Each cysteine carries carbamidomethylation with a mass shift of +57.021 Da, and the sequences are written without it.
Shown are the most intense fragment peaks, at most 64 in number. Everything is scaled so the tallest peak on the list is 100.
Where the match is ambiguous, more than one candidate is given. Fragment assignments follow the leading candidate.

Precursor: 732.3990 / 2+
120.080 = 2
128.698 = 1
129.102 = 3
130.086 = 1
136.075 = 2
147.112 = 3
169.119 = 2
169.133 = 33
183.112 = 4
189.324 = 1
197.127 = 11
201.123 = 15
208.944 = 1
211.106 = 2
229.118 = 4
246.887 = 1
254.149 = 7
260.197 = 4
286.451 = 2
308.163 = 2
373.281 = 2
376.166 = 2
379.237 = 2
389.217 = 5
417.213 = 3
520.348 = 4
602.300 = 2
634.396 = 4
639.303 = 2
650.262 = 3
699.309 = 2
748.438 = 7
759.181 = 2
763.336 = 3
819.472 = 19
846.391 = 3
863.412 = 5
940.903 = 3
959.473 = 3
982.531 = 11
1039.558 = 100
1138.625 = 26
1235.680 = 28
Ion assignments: 147.11 [y1 +K]; 260.20 [y2 +L]; 373.28 [y3 +L]; 520.35 [y4 +F]; 634.40 [y5 +N]; 748.44 [y6 +N]; 819.47 [y7 +A]; 982.53 [y8 +Y]; 1039.56 [y9 +G]; 1138.63 [y10 +V]; 1235.68 [y11 +P]; 229.12 [b2 +EV]; 129.10 [y1-18]; 130.09 [y1-17]; 211.11 [b2-18]; 308.16 [b3-18]; 201.12 [a2]; 169.13 [internal VP-28]; 197.13 [internal VP]; 254.15 [internal PVG]; 417.21 [internal PVGY]; 120.08 [immonium F]; 136.08 [immonium Y]
Potential peptides:
- EVPVGYANNFLLK, probability 99%
Calculated mass: 1462.7820 Da | Cleavages seen: 11 of 12 | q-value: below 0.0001

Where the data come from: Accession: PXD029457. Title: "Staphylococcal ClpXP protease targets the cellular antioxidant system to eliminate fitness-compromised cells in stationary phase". This one is from Staphylococcus aureus. The digest was prepared with trypsin. The measurements were made on Orbitrap Fusion Lumos.